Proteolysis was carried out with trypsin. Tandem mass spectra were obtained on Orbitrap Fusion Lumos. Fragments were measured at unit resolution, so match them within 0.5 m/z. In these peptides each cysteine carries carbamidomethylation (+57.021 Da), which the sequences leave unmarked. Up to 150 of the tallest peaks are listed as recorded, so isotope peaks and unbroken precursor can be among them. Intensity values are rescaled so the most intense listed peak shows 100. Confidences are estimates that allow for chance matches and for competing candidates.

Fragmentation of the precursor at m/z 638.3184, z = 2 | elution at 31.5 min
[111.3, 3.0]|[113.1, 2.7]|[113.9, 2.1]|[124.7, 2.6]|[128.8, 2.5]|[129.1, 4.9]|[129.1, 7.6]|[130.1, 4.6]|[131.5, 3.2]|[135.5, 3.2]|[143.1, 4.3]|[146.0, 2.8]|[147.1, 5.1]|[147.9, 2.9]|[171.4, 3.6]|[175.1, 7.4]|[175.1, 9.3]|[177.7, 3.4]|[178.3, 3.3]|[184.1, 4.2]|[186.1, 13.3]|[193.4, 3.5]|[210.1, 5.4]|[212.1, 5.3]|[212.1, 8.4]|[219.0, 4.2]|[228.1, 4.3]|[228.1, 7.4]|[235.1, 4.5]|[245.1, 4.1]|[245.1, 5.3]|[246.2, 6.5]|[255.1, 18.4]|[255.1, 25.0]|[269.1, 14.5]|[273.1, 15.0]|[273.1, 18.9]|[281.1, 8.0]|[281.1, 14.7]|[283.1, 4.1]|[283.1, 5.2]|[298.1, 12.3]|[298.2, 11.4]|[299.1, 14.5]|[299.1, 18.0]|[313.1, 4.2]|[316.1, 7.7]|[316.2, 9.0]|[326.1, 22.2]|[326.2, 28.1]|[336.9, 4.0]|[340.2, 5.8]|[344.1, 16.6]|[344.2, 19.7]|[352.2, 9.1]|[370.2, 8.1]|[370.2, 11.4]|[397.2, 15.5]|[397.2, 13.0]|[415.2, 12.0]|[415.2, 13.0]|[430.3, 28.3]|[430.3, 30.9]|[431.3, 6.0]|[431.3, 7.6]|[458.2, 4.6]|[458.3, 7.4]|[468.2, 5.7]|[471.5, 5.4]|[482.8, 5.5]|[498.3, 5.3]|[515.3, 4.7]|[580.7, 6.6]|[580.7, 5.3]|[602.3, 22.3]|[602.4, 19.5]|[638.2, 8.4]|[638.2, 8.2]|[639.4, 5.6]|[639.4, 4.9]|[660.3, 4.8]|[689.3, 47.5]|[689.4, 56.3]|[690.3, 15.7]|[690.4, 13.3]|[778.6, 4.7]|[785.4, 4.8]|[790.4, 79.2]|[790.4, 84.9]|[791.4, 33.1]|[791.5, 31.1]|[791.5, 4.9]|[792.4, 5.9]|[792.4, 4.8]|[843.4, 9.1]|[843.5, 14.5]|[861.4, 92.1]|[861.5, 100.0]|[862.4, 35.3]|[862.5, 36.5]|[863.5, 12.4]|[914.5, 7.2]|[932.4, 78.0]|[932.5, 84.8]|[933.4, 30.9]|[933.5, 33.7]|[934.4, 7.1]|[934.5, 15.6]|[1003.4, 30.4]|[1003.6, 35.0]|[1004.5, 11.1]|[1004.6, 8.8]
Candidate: AGGSAAATSGDALAR
Est. probability: 99%
Other candidates: -
Error: +0.6 ppm; Matched intensity: 42%; Cleavages seen: 11 of 14; Measured neutral mass: 1274.622 Da
Peak annotations: y(1) 175.1, y(2) 246.2, y(4) 430.3, y(6) 602.3, y(7) 689.4, y(8) 790.4, y(9) 861.5, y(10) 932.5, y(11) 1003.6, b(2) 129.1, b(3) 186.1, b(4) 273.1, b(5) 344.2, b(6) 415.2, y(9)-H2O 843.5, y(10)-H2O 914.5, b(4)-H2O 255.1, b(5)-H2O 326.2, b(6)-H2O 397.2, b(7)-H2O 468.2, a(4) 245.1, a(5) 316.2, y(7) 13C 690.3, y(8) 13C 791.4, y(9) 13C 862.4, y(10) 13C 933.4, y(11) 13C 1004.5